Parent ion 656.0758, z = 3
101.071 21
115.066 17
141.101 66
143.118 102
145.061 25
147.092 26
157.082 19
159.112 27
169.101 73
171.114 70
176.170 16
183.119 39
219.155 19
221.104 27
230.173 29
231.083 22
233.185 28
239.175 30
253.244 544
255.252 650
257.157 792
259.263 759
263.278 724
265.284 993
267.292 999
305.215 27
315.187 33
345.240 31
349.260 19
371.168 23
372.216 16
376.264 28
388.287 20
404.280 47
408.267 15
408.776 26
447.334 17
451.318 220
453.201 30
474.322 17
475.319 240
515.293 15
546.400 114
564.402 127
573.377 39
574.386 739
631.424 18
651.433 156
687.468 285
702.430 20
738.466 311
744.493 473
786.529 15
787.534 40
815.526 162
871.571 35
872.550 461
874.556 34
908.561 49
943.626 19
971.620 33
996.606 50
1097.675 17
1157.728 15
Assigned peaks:
b(3)+ 574.386
b(5)+ 744.493
b(7)+ 872.550
y(4)+ 738.466
b(4)+ 687.468
b(2)+ 475.319
y(1)+ 451.318
b(6)+ 815.526
y(3)+ 651.433
y(2)+ 564.402
y(6)+ 908.561
b(1)+ 404.280
a(6)+ 787.534
b(8)+ 971.620
tag ion 305.215
a(8)+ 943.626
Ranked matches:
* [+304.2071]-VAVIGAGVSGLSSLK[+304.2071] - 99%
Modified residues: a TMTpro tag on the N-terminus and a TMTpro tag on K15; Chemical formula: C76[13C]14H158N18[15N]4O25; Theoretical neutral mass: 1965.2120 Da; Mass error: -3.2 ppm; Matched intensity: 33%; Observed mass: 1965.206 Da

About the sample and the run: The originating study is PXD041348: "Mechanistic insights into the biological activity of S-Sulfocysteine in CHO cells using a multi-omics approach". The origin of the sample is Cricetulus griseus. Sample conditions: run type: fraction series; strain: CHO-K1 GS; material: cells; extract: tryptic peptides, high pH reversed-phase fraction; fraction: fraction 4. The digesting enzyme was trypsin. Instrument used: timsTOF Pro.